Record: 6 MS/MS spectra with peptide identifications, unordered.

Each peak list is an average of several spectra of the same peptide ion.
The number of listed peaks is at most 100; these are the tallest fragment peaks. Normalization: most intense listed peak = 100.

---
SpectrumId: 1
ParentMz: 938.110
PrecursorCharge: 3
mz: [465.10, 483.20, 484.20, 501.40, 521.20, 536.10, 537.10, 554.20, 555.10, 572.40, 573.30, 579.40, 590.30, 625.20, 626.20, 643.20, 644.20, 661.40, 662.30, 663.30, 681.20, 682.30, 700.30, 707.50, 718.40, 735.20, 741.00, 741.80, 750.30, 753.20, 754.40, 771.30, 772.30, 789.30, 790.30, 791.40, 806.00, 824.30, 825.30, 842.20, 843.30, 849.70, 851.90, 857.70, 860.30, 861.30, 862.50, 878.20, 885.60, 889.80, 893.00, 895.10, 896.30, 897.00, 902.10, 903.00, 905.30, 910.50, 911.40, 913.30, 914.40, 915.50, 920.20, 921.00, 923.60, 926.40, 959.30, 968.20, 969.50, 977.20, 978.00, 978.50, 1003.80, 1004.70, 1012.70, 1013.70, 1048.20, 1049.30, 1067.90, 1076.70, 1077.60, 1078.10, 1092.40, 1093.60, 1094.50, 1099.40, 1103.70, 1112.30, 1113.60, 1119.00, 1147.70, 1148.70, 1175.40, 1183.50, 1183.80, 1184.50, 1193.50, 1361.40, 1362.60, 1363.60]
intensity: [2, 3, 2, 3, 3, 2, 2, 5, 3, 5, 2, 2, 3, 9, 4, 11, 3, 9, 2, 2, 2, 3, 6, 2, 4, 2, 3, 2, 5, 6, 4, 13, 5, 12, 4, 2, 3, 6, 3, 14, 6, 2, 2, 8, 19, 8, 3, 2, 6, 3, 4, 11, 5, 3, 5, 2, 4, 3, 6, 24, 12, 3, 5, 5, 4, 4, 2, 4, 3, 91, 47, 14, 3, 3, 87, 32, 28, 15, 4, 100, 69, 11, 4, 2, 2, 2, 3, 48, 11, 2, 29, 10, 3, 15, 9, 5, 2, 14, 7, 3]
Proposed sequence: SSGSEAAAGAAAPASQHPATGTGAVQTEAMK
ID confidence: 0.98
Calculated mass: 2811.3093 Da; Explained intensity: 55%; Organism: Rattus norvegicus; Stretches of unproven order: S1-E5, A12-P13, S15-H17, P18-A19, G21-K31
Annotated peaks: y11 (1092.40), y12 (1193.50), y14 (1361.40), y18++ (893.00), y20++ (977.20), y21++ (1012.70), y22++ (1048.20), y23++ (1076.70), y24++ (1112.30), y25++ (1147.70), y26++ (1183.50), b7 (590.30), b8 (661.40), b11 (860.30), b14 (1099.40), b8-H2O (643.20), b10-H2O (771.30), b11-H2O (842.20), b12-H2O (913.30), b8-H2O 13C (644.20), b8 13C (662.30), b10-H2O 13C (772.30), b11-H2O 13C (843.30), b11 13C (861.30), b12-H2O 13C (914.40), y11 13C (1093.60), y14 13C (1362.60)

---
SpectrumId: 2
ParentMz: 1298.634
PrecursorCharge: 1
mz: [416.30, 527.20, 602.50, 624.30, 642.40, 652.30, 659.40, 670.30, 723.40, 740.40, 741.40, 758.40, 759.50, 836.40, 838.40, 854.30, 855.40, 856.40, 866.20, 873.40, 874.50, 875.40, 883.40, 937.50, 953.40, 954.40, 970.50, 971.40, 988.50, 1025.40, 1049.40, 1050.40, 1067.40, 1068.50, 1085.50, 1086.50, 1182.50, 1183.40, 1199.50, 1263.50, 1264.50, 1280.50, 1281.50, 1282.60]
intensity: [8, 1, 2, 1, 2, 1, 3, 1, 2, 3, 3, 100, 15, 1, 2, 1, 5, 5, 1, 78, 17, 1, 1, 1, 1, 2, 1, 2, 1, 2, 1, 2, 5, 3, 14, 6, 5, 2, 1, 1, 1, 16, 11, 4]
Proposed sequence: VNPDDVGGEALGR
ID confidence: 0.99
Calculated mass: 1297.6262 Da; Explained intensity: 74%; Organism: Rattus norvegicus; Stretches of unproven order: V1-N2, P3-D4, G7-R13
Annotated peaks: y7 (659.40), y8 (758.40), y9 (873.40), y11 (1085.50), parent-H2O (1280.50), y8 13C (759.50), y9 13C (874.50), y11 13C (1086.50)

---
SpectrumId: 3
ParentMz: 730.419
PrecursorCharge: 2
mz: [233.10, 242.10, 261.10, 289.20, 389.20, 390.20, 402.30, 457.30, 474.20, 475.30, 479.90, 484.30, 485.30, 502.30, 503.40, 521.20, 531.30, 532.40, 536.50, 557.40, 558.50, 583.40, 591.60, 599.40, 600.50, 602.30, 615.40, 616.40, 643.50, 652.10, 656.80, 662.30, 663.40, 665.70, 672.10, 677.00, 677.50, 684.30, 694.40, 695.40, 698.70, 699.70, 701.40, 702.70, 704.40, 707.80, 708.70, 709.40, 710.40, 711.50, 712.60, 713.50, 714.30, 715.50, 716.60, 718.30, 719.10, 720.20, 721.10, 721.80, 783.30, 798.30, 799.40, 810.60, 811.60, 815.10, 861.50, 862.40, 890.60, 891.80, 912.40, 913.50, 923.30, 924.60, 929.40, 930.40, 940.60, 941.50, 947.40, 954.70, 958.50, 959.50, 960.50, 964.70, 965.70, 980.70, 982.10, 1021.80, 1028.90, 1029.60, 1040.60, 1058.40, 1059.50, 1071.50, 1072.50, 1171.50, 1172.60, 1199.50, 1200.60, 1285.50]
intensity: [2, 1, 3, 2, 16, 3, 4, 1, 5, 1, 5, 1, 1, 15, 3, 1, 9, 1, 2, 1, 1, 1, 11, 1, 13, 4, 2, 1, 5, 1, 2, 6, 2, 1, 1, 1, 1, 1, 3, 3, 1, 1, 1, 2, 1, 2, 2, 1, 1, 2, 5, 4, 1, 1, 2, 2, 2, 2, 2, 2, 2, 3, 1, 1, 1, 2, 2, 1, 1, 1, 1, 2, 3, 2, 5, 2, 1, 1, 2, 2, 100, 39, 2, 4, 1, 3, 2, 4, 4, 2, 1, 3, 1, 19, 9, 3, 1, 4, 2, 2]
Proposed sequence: QILEVKSC[Carbamidomethyl]LKNK
ID confidence: 0.98
Calculated mass: 1458.8228 Da; Explained intensity: 57%; Organism: Rattus norvegicus; Stretches of unproven order: Q1-K6, N11-K12
Annotated peaks: y2 (261.10), y3 (389.20), y4 (502.30), y5 (662.30), b6 (711.50), b7 (798.30), b8 (958.50), b9 (1071.50), b10 (1199.50), b10++ (600.50), b6-NH3 (694.40), y3 13C (390.20), y4 13C (503.40), y5 13C (663.40), b7 13C (799.40), b8 13C (959.50), b9 13C (1072.50)

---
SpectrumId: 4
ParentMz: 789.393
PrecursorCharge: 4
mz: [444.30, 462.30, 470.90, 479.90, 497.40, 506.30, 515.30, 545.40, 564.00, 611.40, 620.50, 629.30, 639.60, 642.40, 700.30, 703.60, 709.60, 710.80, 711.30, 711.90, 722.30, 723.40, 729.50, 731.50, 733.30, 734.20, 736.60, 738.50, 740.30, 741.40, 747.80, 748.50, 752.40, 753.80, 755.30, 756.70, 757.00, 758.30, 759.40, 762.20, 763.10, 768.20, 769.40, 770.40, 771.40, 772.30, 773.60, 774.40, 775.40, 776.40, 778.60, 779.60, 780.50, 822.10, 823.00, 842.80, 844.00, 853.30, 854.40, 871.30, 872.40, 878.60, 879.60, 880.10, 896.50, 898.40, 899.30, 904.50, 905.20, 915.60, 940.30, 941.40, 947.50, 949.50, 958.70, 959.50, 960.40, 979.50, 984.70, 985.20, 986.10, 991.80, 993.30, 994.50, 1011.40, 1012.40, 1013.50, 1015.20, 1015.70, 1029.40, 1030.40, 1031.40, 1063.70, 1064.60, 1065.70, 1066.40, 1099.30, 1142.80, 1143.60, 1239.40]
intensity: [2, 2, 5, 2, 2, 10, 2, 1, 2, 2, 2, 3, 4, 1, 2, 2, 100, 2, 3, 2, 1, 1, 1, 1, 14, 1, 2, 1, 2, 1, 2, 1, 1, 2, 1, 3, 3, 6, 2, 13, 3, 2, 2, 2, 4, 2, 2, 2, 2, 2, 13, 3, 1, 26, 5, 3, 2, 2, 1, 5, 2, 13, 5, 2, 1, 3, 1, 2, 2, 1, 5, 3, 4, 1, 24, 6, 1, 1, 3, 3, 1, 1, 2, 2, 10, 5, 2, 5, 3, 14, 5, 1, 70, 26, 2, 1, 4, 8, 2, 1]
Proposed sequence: TTIQGQEISAPIC[Carbamidomethyl]ISPTAFHSIAWPDGEK
ID confidence: 0.99
Calculated mass: 3153.5441 Da; Explained intensity: 61%; Organism: Rattus norvegicus; Stretches of unproven order: T1-Q6, P11-I12, P16-K29
Annotated peaks: y14++ (778.60), y15++ (822.10), y16++ (878.60), y17++ (958.70), y19++ (1063.70), y19+++ (709.60), y20+++ (733.30), y21++ (1142.80), y21+++ (762.20), b6 (629.30), b7 (758.30), b8 (871.30), b10 (1029.40), b7-H2O (740.30), b10-H2O (1011.40), b7-H2O 13C (741.40), b7 13C (759.40), b8 13C (872.40), b10 13C (1030.40)

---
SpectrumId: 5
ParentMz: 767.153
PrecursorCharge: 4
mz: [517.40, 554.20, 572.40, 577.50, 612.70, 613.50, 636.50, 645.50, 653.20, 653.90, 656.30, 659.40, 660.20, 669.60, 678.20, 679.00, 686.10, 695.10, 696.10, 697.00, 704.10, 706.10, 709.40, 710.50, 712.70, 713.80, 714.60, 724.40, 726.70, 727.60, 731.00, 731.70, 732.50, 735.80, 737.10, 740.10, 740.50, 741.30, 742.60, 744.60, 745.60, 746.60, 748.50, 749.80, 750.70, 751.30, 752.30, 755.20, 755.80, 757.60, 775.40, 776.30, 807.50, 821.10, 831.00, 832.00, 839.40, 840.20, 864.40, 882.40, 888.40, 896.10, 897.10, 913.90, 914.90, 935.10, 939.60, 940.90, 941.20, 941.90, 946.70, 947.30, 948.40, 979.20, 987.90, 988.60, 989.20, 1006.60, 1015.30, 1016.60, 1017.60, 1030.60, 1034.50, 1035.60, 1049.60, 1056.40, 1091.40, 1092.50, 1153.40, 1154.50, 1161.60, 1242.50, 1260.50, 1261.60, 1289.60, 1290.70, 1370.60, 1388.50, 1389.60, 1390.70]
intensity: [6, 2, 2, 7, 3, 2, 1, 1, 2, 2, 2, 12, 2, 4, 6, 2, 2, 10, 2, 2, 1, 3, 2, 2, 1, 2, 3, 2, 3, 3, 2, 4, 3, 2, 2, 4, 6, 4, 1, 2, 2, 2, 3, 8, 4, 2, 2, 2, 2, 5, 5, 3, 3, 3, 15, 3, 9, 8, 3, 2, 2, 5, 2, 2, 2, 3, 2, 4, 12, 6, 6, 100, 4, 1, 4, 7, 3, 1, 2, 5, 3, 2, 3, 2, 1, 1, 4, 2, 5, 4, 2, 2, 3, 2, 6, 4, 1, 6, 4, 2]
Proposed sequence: VKPPPSPTTEGPSLQPDLAPEEAAGAQRPK
ID confidence: 0.99
Calculated mass: 3064.5829 Da; Explained intensity: 37%; Organism: Rattus norvegicus; Stretches of unproven order: V1-K2, P3-E10, Q15-A24, G25-K30
Annotated peaks: y6 (656.30), y16++ (839.40), y17++ (896.10), y18++ (939.60), y19+++ (659.40), y28+++ (947.30), b10 (1034.50), b14++ (695.10), b15-H2O++ (749.80), y28-H2O+++ or y28-NH3+++ (941.20), b10 13C (1035.60)

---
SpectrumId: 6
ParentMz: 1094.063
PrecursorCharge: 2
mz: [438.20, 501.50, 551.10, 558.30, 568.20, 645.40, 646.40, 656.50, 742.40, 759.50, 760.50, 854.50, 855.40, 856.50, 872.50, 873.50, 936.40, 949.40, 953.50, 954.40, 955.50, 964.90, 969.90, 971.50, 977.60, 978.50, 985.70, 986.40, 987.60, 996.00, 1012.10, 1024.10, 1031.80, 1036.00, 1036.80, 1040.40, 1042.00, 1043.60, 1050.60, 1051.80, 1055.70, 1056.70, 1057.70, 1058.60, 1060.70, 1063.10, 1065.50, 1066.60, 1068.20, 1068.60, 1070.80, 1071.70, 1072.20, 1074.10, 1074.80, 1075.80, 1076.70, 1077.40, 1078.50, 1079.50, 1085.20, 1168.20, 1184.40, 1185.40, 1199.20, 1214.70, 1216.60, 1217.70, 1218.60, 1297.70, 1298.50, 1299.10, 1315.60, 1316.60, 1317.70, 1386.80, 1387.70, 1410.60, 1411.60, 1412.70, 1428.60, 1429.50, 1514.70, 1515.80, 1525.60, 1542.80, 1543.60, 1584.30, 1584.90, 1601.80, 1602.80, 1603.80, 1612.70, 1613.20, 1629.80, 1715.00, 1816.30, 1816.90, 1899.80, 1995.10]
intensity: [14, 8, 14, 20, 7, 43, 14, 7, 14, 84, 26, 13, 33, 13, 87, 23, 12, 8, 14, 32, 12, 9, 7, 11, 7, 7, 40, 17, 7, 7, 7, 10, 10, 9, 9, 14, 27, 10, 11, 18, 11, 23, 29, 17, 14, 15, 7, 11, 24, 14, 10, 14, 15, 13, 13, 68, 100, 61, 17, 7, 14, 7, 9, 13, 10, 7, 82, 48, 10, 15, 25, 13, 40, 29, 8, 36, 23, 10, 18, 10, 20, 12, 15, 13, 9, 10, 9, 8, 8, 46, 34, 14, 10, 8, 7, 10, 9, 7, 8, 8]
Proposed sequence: QNETISQAVC[Carbamidomethyl]ALLNSGGGVIR
ID confidence: 0.99
Calculated mass: 2186.1114 Da; Explained intensity: 51%; Stretches of unproven order: Q1-T4, A8-V9, G17-V19, I20-R21
Annotated peaks: y5 (501.50), y7 (645.40), y8 (759.50), y10 (985.70), y11 (1056.70), y12 (1216.60), y14 (1386.80), y15 (1514.70), y16 (1601.80), y17 (1715.00), b9 (971.50), b13 (1428.60), b14 (1542.80), b15 (1629.80), b19 (1899.80), y8-NH3 (742.40), y16-NH3 (1584.90), b5-H2O (568.20), b6-NH3 (656.50), b8-NH3 (855.40), b9-H2O (953.50), b9-NH3 (954.40), b13-H2O (1410.60), b15-NH3 (1612.70), b20-H2O (1995.10), y6 or a5 (558.30), b8-H2O or y9-H2O (854.50), y9 or b8 (872.50), b12-H2O or y13-H2O (1297.70), y13 or b12 (1315.60), parent-H2O++ (1085.20), y7 13C (646.40), y8 13C (760.50), b8-NH3 13C (856.50), b9-NH3 13C (955.50), y12 13C (1217.70), y14 13C (1387.70), b13 13C (1429.50), y15 13C (1515.80), y16 13C (1602.80)

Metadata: The material is from Rattus norvegicus. Dissociation method: CID. Low-resolution MS/MS; allow 0.5 m/z on fragment masses.